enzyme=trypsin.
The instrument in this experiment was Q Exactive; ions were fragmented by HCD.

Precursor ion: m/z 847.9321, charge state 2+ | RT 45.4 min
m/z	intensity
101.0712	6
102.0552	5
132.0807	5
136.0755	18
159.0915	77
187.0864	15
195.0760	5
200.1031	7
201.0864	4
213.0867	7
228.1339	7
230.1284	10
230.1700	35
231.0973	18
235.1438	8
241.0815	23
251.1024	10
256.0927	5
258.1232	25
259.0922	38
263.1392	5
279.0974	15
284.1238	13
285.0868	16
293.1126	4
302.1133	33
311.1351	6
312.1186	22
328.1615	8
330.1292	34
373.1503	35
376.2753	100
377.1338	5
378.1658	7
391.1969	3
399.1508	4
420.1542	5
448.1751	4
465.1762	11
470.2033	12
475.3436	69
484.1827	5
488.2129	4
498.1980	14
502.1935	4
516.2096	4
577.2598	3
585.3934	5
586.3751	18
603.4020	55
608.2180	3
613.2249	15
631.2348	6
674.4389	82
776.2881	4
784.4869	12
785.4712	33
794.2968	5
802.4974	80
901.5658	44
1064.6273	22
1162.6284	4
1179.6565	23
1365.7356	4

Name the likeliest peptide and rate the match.
  EEAWDYVQAQVK(+229.16) 99%

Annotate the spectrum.
immonium Q 101.0712, a(1) 102.0552, immonium Y 136.0755, immonium W 159.0915, internal QA 200.1031, internal EA 201.0864, internal VQ 228.1339, internal AW-CO 230.1284, intact tag 230.1700, a(2) 231.0973, internal YV-CO 235.1438, b(2)-H2O 241.0815, internal DY-CO 251.1024, internal AW 258.1232, b(2) 259.0922, internal YV 263.1392, internal DY 279.0974, internal WD 302.1133, b(3)-H2O 312.1186, internal QAQ 328.1615, b(3) 330.1292, internal AWD 373.1503, y(1) 376.2753, internal DYV 378.1658, internal YVQ 391.1969, internal WDY 465.1762, y(2) 475.3436, a(4) 488.2129, b(4)-H2O 498.1980, internal EAWD 502.1935, b(4) 516.2096, y(3)-H2O 585.3934, y(3)-NH3 586.3751, y(3) 603.4020, b(5)-H2O 613.2249, b(5) 631.2348, y(4) 674.4389, b(6)-H2O 776.2881, y(5)-NH3 785.4712, b(6) 794.2968, y(5) 802.4974, y(6) 901.5658, y(7) 1064.6273, y(8)-NH3 1162.6284, y(8) 1179.6565, y(9) 1365.7356